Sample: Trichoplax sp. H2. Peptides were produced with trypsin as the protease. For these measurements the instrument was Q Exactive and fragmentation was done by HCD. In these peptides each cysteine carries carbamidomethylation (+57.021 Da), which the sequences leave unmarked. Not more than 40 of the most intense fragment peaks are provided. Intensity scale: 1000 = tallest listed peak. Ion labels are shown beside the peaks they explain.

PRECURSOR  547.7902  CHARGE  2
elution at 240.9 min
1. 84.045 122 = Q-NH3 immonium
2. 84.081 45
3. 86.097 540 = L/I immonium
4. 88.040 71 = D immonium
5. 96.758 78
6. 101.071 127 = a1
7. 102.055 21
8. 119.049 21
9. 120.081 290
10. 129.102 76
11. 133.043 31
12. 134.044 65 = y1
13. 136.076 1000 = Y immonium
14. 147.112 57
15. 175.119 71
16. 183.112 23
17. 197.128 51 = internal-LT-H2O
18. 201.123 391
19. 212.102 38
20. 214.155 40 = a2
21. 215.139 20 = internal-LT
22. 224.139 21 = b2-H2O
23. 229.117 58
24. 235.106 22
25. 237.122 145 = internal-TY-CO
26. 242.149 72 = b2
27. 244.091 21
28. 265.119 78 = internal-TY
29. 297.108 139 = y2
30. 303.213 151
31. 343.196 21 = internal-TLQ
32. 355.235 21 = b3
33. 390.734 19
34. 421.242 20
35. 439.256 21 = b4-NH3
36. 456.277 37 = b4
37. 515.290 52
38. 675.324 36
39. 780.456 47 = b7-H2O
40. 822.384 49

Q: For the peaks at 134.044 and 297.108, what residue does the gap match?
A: The residue matching the gap of 163.064 is tyrosine (Y), residue mass 163.063.

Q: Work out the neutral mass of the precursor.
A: It comes to 1093.566 Da, via (m/z − 1.00728) × 2.

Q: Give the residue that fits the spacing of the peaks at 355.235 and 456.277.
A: A difference of 101.042 is observed; it matches threonine (T), residue mass 101.048.

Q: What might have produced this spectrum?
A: QLLTLQTYD, 98%

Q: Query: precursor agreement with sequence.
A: Taking 547.7900 as the calculated m/z, the error equals +0.3 ppm.

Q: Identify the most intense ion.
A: You are looking at Y immonium at m/z 136.076, which corresponds to the immonium ion of tyrosine.

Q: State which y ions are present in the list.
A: y1 and y2.